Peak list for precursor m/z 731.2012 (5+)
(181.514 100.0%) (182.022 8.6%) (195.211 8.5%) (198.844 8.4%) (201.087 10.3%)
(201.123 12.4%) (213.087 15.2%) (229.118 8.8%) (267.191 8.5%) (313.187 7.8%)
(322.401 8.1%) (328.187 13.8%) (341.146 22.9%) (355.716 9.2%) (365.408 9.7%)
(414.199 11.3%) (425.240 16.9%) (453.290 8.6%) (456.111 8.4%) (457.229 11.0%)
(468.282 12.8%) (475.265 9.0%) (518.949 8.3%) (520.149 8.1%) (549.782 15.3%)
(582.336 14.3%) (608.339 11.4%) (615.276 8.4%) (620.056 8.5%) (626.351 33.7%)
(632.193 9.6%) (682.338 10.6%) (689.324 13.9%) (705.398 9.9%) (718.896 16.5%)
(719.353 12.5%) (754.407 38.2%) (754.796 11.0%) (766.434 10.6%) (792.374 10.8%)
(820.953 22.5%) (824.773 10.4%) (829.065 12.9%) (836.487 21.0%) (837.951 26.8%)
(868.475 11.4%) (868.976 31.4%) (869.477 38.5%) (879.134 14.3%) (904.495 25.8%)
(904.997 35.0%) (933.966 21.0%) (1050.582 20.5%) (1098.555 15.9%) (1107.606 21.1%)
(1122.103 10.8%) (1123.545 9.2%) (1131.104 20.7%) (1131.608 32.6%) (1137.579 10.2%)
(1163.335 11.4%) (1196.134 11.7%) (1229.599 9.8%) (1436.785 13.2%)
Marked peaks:
m/z 313.187: b3
m/z 328.187: internal LVD
m/z 341.146: internal PDQ
m/z 425.240: internal PLVD
m/z 457.229: internal DIVE
m/z 608.339: b6-H2O
m/z 626.351: b6
m/z 705.398: b7-H2O
m/z 754.407: y21^3
m/z 836.487: b8
m/z 868.976: y16^2
m/z 869.477: y16^2+i
m/z 904.495: y17^2
m/z 904.997: y17^2+i
m/z 1050.582: b10
m/z 1107.606: y10
m/z 1122.103: y21-H2O^2
m/z 1131.104: y21^2
m/z 1131.608: y21^2+i
Top candidate: QLAIAEPLVDIVEPDQIASTIQTVVSVDISTMKK
Estimated confidence: about even
Precursor neutral mass: 3650.970 Da

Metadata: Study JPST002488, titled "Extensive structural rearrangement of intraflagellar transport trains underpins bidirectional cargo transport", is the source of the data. Species sampled: Chlamydomonas reinhardtii. The sample: strain: CC-4422 (dhc1b-3, mt+); genotype: dhc1b-3 temperature-sensitive dynein-2 heavy chain mutant; material: cilia; treatment: 34 °C for 10 hours, in situ DSSO cross-linking; medium: Tris-acetate-phosphate (TAP); extract: DSSO cross-linked peptides, size exclusion chromatography fraction; fraction: SEC B2. The protein sample was treated with trypsin for digestion. Acquisition instrument: Orbitrap Eclipse.